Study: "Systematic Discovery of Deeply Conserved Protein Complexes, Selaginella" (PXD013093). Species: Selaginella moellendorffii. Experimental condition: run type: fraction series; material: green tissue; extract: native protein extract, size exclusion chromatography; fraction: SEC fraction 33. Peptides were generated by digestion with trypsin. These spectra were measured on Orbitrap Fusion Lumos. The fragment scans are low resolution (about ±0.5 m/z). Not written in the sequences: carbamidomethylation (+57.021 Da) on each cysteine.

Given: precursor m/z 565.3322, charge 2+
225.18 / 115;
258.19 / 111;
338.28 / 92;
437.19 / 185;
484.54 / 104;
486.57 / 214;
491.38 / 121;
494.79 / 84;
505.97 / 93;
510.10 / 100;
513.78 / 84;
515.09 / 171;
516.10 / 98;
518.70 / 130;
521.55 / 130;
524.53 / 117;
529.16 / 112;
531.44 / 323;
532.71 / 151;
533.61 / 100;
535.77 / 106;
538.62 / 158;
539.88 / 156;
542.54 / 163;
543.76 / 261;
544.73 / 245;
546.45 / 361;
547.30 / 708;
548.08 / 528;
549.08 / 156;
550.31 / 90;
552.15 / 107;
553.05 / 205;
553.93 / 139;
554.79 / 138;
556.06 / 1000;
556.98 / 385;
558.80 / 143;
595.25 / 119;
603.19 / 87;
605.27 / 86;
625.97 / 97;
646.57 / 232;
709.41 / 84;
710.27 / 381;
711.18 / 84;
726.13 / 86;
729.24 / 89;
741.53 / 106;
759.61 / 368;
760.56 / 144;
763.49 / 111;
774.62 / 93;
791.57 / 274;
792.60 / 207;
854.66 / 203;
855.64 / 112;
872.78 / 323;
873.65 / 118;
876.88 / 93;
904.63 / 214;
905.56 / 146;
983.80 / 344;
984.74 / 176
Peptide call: TGVLLDRVEK
Posterior probability: 99%
Not ruled out: n/a
Modifications: none
Elemental formula: C49H88N14O16
Calculated mass: 1128.6503 Da
Precursor neutral mass: 1128.650 Da
Stretches of unproven order: R7-V8
Fragment assignments:
258.19 → b3
484.54 → b5
486.57 → y8++
515.09 → y9++
531.44 → y4
556.06 → precursor-H2O++
646.57 → y5
759.61 → y6
760.56 → y6 13C
854.66 → b8
855.64 → b8 13C
872.78 → y7
873.65 → y7 13C
983.80 → b9
984.74 → b9 13C